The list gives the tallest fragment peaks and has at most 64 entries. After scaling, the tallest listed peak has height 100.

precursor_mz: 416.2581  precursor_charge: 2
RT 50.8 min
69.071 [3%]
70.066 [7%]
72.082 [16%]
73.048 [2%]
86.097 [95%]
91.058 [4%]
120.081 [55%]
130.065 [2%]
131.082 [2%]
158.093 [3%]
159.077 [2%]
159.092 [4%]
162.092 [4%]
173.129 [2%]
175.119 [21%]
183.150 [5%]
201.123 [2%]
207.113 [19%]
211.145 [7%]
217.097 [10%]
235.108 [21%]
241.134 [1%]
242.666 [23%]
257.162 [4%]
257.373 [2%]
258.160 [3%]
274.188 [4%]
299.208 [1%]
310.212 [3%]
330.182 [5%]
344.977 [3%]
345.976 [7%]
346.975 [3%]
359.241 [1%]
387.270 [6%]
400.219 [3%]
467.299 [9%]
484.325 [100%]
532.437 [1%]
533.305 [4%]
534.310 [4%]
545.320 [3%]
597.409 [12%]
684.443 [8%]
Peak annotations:
P immonium	70.066
V immonium	72.082
L/I immonium	86.097
F immonium	120.081
y1-17	158.093
int. SI-28	173.129
y1	175.119
int. IP-28	183.150
int. SI	201.123
a2	207.113
int. IP	211.145
b2-18	217.097
b2	235.108
y4^2	242.666
y2-17	257.162
y2	274.188
y5^2	299.208
int. PLV	310.212
b3-18	330.182
y3	387.270
y4-17	467.299
y4	484.325
y5	597.409
y6	684.443
Peptide: FSIPLVR [0.99]
PTMs: none | Theoretical neutral mass: 830.5014 Da | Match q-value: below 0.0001 | Precursor neutral mass: 830.502 Da | Stretches of unproven order: none

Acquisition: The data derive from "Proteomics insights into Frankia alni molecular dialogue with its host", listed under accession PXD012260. Organism(s): Frankia alni ACN14a. Sample details: strain: ACN14a. The protein sample was treated with trypsin for digestion. Run on Q Exactive.